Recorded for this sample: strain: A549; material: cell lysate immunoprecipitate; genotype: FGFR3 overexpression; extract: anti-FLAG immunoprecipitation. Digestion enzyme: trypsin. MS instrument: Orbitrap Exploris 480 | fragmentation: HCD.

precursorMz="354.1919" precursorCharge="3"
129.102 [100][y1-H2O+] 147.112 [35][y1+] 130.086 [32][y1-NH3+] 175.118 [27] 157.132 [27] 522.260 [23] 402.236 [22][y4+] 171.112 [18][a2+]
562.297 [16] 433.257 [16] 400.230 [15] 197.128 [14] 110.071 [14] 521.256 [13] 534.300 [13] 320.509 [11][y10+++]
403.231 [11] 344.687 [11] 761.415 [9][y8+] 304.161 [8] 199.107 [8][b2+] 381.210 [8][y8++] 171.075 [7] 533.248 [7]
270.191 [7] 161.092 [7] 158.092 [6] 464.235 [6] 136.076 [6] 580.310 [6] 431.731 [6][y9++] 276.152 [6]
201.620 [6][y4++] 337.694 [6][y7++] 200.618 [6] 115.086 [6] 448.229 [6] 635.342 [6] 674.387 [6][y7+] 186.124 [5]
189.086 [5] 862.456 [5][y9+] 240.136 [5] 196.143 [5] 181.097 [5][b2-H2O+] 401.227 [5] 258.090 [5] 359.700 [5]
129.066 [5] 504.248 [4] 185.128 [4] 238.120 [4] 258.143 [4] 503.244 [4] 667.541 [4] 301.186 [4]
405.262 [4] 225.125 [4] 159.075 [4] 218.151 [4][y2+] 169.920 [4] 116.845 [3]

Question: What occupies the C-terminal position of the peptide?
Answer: K (lysine).

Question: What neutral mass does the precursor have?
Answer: 1059.554 Da, i.e. (m/z − 1.00728) × 3.

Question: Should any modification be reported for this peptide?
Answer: No, nothing to report.

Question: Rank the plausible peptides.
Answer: TPTSSGKPSAK
Probability: 99%